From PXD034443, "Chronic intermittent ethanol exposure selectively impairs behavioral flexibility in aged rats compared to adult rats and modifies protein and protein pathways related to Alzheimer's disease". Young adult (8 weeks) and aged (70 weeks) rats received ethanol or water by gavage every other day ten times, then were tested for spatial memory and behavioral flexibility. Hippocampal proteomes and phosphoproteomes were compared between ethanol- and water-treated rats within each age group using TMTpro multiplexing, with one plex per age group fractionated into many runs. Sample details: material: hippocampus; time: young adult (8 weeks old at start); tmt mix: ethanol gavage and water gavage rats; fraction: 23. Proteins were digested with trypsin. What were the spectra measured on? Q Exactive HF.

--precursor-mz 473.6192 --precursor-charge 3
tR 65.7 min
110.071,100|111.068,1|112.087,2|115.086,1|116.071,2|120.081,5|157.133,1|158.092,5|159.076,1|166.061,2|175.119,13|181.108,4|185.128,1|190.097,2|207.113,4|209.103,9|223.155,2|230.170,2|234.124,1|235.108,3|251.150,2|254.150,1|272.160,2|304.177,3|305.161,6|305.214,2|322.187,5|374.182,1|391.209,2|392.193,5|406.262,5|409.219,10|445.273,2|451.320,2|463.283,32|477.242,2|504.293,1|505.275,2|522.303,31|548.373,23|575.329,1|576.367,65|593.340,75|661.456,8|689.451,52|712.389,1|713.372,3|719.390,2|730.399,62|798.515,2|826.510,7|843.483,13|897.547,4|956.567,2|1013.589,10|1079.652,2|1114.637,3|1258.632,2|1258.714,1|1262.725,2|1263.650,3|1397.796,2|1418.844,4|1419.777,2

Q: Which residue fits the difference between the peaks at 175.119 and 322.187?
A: The residue matching the gap of 147.068 is phenylalanine (F), residue mass 147.068.

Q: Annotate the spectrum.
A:
  110.07 immonium H
  112.09 immonium R-NH3
  120.08 immonium F
  157.13 int(AL-CO)
  158.09 y1-NH3
  175.12 y1
  181.11 int(HA-CO)
  185.13 int(AL)
  207.11 int(SF-CO)
  209.10 int(HA)
  223.16 int(LH-CO)
  235.11 int(SF)
  251.15 int(LH)
  254.15 int(ALS-H2O)
  272.16 int(ALS)
  304.18 y2-H2O
  305.16 y2-NH3
  305.21 intact tag
  322.19 y2
  391.21 y3-H2O
  392.19 y3-NH3
  406.26 b1
  409.22 y3
  445.27 b2-H2O
  463.28 b2
  504.29 y4-H2O
  505.28 y4-NH3
  522.30 y4
  548.37 a3
  575.33 y5-H2O
  576.37 b3
  593.34 y5
  661.46 a4
  689.45 b4
  712.39 y6-H2O
  713.37 y6-NH3
  730.40 y6
  798.52 a5
  826.51 b5
  843.48 y7
  897.55 b6
  956.57 y8
  1013.59 y9
  1079.65 b8-H2O
  1418.84 precursor

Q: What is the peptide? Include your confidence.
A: [TMTpro]-TGLLHALSFR, firm

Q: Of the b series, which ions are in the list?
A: b1, b2, b3, b4, b5 and b6.

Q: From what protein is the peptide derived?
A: Rho GTPase activating protein 23 (Arhgap23, F1M2D4), residues 459 to 468.

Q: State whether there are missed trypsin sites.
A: Missed cleavages: none.